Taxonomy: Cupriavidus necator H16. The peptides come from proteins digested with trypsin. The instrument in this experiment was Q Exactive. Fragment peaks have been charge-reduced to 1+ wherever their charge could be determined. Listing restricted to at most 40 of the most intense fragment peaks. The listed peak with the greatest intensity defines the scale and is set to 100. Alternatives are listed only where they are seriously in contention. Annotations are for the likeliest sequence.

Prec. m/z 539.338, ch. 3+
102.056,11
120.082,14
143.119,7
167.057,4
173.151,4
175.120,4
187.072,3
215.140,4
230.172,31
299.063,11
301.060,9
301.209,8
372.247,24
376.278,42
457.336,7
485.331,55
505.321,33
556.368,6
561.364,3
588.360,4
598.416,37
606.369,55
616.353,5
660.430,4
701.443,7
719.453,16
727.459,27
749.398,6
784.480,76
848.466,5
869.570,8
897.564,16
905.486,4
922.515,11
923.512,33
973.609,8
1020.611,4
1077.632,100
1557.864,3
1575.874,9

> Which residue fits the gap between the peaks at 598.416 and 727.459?
The gap amounts to 129.043; the matching residue is glutamate (E) at residue mass 129.043.

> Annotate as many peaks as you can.
376.278 is y1, 505.321 is y2, 606.369 is y3, 719.453 is y4, 301.209 is b1, 372.247 is b2, 485.331 is b3, 598.416 is b4, 727.459 is b5, 784.480 is b6, 897.564 is b7, 588.360 is y3-H2O, 701.443 is y4-H2O, 457.336 is a3, 869.570 is a7, 187.072 is internal EG, 215.140 is internal LT, 102.056 is imm(E), 230.172 is tag ion

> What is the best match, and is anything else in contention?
{"[+229.1629]-AAIIEGLLTEK[+229.1629]": "very strong"}